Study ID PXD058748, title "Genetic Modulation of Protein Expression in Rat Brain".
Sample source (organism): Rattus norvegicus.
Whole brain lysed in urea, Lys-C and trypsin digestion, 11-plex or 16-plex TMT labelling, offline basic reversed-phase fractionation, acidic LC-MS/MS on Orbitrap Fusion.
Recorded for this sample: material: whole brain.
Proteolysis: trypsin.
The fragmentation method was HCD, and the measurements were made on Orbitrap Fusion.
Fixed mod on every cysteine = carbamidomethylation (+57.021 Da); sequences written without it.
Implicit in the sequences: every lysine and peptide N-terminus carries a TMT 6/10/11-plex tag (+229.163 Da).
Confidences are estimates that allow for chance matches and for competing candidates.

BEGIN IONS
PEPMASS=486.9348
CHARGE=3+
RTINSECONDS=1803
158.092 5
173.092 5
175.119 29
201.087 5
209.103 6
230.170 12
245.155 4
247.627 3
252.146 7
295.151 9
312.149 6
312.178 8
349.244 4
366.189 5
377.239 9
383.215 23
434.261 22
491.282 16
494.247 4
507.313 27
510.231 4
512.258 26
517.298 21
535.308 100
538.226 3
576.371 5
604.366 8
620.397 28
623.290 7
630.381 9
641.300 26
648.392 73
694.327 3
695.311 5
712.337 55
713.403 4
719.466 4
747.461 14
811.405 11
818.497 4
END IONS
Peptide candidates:
  FGTLVAEEAHR - 99%
Modifications: only the fixed ones
Formula: C62[13C]4H104N17[15N]O19
Precursor mass error: -0.3 ppm
Backbone bonds with an ion: 10 of 10
Protein match: ATP-binding cassette sub-family D member 2 (Abcd2, Q9QY44)
Residues: 278-288
Assignments:
m/z 158.092: y1-NH3
m/z 173.092: int(AE-CO)
m/z 175.119: y1
m/z 201.087: int(AE)
m/z 209.103: int(AH)
m/z 230.170: whole tag
m/z 247.627: y4-H2O++
m/z 295.151: y2-NH3
m/z 312.149: y5-H2O++
m/z 312.178: y2
m/z 349.244: a1
m/z 366.189: y3-NH3
m/z 377.239: b1
m/z 383.215: y3
m/z 434.261: b2
m/z 494.247: y4-H2O
m/z 507.313: a3
m/z 512.258: y4
m/z 517.298: b3-H2O
m/z 535.308: b3
m/z 620.397: a4
m/z 623.290: y5-H2O
m/z 630.381: b4-H2O
m/z 641.300: y5
m/z 648.392: b4
m/z 694.327: y6-H2O
m/z 695.311: y6-NH3
m/z 712.337: y6
m/z 719.466: a5
m/z 747.461: b5
m/z 811.405: y7
m/z 818.497: b6